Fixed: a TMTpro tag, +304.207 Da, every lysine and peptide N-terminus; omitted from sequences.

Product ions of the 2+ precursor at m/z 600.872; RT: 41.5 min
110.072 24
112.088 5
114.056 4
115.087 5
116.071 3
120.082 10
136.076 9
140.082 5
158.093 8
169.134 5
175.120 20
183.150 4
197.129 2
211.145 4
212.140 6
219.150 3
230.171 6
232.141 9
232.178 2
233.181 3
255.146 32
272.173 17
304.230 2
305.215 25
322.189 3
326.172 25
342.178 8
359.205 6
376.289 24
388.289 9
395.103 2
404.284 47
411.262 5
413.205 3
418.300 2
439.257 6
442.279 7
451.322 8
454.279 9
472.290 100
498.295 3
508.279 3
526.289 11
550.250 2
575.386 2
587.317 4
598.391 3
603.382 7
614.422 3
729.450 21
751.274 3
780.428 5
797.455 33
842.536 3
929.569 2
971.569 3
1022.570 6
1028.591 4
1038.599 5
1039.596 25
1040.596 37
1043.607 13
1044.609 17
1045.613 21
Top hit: VPLDLSPR (very high, 99%)
Intensity explained: 59%; Protein match: E3 ubiquitin-protein ligase AMFR (Amfr, Q9R049); Protein positions: 537-544; Stretches of unproven order: P2-L3
What each peak is: {"y_1": 175.120, "y_2": 272.173, "y_3": 359.205, "y_4": 472.290, "y_5": 587.317, "y_7": 797.455, "b_1": 404.284, "b_3": 614.422, "b_4": 729.450, "b_5": 842.536, "b_6": 929.569, "y_1-NH3": 158.093, "y_2-NH3": 255.146, "y_3-NH3": 342.178, "y_4-H2O": 454.279, "y_7-NH3": 780.428, "a_1": 376.289, "internal PL-CO": 183.150, "internal PL": 211.145, "internal PLD": 326.172, "internal DLSP": 413.205, "internal PLDL": 439.257, "internal PLDLS": 526.289, "immonium R-NH3": 112.088, "cleaved tag": 305.215}

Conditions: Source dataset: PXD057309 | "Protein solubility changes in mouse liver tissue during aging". The specimen is from Mus musculus. Recorded for this sample: run type: fraction series; material: liver; fraction: 48. Proteins were proteolysed with trypsin. Precursors were fragmented using HCD; instrument: Orbitrap Exploris 480.